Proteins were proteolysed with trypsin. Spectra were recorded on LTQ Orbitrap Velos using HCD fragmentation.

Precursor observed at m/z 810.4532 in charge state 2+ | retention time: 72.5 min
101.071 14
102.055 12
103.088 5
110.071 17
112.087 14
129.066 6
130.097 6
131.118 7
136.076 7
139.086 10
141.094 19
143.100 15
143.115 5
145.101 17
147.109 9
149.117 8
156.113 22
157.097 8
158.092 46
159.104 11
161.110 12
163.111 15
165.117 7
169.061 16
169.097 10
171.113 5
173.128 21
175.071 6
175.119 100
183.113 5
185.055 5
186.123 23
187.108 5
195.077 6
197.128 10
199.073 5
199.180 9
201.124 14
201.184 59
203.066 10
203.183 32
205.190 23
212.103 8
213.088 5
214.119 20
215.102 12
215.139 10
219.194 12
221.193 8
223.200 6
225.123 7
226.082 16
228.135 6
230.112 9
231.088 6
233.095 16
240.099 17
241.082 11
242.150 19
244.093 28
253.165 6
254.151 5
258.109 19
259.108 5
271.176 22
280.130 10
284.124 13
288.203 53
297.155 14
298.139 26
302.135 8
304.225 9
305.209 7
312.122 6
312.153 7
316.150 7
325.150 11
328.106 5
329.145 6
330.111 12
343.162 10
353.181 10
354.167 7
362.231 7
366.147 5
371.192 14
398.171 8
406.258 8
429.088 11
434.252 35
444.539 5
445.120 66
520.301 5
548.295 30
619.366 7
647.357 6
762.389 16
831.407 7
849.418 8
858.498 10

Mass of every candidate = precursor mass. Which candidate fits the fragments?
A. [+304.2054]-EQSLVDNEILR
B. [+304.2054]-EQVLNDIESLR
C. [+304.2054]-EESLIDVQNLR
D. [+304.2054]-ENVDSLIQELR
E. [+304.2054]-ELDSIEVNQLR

Candidate D. Matched b and y fragment ions: 4 for A, 3 for B, 3 for C, 8 for D and 3 for E.

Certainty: 0.90
Assignments:
imm Q	101.071
imm E	102.055
imm R-17	112.087
y(1)-17	158.092
y(1)	175.119
y(2)-17	271.176
int(VDS-18)	284.124
y(2)	288.203
int(DSL-18)	298.139
int(VDS)	302.135
whole tag	305.209
int(DSL)	316.150
int(NVD)	329.145
int(IQE-18)	353.181
int(IQE)	371.192
a(1)	406.258
b(1)	434.252
a(2)	520.301
b(2)	548.295
a(3)	619.366
b(3)	647.357
b(4)	762.389
b(5)-18	831.407
b(5)	849.418
y(7)	858.498